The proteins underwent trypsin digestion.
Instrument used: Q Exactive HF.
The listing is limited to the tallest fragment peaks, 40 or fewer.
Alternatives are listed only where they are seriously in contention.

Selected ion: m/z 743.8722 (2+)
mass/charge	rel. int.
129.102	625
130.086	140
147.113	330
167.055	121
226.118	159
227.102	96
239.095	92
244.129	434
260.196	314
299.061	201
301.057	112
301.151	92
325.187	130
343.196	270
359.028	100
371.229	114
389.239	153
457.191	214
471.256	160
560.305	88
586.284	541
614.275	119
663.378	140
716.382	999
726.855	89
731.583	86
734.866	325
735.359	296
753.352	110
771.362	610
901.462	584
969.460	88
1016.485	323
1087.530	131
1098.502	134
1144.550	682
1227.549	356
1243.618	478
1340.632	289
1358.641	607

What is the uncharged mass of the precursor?
From (m/z − 1.00728) × 2 we get 1485.730 Da.

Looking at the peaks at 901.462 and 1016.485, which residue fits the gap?
The gap equals 115.023 and corresponds to aspartate (D), which has a residue mass of 115.027.

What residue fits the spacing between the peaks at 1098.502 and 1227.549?
gap=129.047; residue=glutamate (E); residue mass=129.043

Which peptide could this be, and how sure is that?
KDVGADGQPTEELK
Probability: 0.99
Close rivals: none close

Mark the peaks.
716.382	y6
1144.550	y11
129.102	y1-H2O
771.362	b8
1358.641	y13
901.462	y8
586.284	b6
1243.618	y12
244.129	b2
1227.549	b12
147.113	y1
734.866	p-H2O++
1016.485	y9
260.196	y2
735.359	p-NH3++
1340.632	b13
343.196	b3
457.191	internal PTEE
471.256	b5
226.118	b2-H2O
389.239	y3
130.086	y1-NH3
1098.502	b11
1087.530	y10
325.187	b3-H2O
614.275	b12++
371.229	y3-H2O
753.352	b8-H2O
227.102	b2-NH3
969.460	b10

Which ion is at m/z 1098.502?
You are looking at b11 at m/z 1098.502, which corresponds to the first 11 residues (KDVGADGQPTE), charge 1+.